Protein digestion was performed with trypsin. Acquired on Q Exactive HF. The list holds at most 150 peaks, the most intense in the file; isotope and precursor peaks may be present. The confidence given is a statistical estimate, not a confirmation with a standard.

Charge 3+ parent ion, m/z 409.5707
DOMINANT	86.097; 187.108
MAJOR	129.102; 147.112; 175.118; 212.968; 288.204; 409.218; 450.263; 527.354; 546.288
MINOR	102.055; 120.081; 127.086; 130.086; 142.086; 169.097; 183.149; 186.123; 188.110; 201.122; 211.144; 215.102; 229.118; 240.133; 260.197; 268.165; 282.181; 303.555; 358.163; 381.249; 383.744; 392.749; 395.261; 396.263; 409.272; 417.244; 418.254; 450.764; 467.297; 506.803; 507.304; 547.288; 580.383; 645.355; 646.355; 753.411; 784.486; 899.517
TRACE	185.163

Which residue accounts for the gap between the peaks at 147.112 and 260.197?
The difference is 113.085, which corresponds to leucine or isoleucine (L/I), residue mass 113.084.

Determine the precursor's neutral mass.
Neutral mass = 3 × (m/z − 1.00728) = 1225.690 Da.

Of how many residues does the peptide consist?
Residues: 11.

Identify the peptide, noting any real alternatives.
{"DVLDEKPAVLK": "99%"}

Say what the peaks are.
ion	m/z
imm L/I	86.097
imm E	102.055
y1-H2O+	129.102
y1-NH3+	130.086
y1+	147.112
int PA	169.097
a2+	187.108
a2+ isotope	188.110
int LD-CO	201.122
b2+	215.102
int LD	229.118
y2+	260.197
int PAV	268.165
int LDE	358.163
int PAVL	381.249
y7-H2O++	383.744
y7++	392.749
int KPAV	396.263
y8++	450.263
y8++ isotope	450.764
y9++	506.803
y9++ isotope	507.304
y5+	527.354
y7+	784.486
y8+	899.517

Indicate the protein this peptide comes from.
NADH:ubiquinone oxidoreductase subunit V3 (NDUFV3, A0A3Q1N7L1), residues 427 to 437.

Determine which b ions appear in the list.
b2.